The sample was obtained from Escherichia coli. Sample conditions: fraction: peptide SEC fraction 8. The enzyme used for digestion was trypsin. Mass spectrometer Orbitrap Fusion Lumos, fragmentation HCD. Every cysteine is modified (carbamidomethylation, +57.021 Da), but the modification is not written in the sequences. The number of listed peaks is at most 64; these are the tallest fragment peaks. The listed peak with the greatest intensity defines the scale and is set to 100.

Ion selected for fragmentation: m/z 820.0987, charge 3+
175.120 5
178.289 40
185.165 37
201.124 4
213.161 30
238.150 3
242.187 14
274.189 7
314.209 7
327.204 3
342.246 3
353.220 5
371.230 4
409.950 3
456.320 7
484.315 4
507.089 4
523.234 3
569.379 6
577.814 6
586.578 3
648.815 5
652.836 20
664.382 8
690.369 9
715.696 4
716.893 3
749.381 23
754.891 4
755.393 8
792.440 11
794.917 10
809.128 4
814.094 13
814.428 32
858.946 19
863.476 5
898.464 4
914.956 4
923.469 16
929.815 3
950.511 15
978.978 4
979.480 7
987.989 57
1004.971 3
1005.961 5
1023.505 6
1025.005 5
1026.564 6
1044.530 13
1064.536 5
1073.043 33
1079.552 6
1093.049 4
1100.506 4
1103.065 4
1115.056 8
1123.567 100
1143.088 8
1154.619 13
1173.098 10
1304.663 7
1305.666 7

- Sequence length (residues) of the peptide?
  A total of 21 residues.

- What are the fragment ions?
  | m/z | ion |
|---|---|
| 175.120 | y1 |
| 185.165 | a2 |
| 201.124 | int VT |
| 213.161 | b2 |
| 274.189 | y2 |
| 314.209 | b3 |
| 353.220 | b4-H2O |
| 371.230 | b4 |
| 456.320 | a5 |
| 484.315 | b5 |
| 577.814 | b10++ |
| 652.836 | y11++ |
| 664.382 | y5 |
| 690.369 | b12++ |
| 715.696 | y18+++ |
| 749.381 | y19+++ |
| 754.891 | b13++ |
| 792.440 | y6 |
| 794.917 | y13++ |
| 814.094 | parent-H2O+++ |
| 814.428 | parent-NH3+++ |
| 858.946 | y14++ |
| 863.476 | y7 |
| 914.956 | y15-NH3++ |
| 923.469 | y15++ |
| 950.511 | y8 |
| 978.978 | y16-H2O++ |
| 979.480 | y16-NH3++ |
| 987.989 | y16++ |
| 1026.564 | b9 |
| 1044.530 | y17++ |
| 1064.536 | y18-NH3++ |
| 1073.043 | y18++ |
| 1079.552 | y9 |
| 1093.049 | b19++ |
| 1115.056 | y19-NH3++ |
| 1123.567 | y19++ |
| 1154.619 | b10 |
| 1173.098 | y20++ |
| 1304.663 | y11 |
| 1305.666 | y11 isotope |

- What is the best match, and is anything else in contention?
  IVTGIEEQRQPQESAQQYVVR
Match confidence: high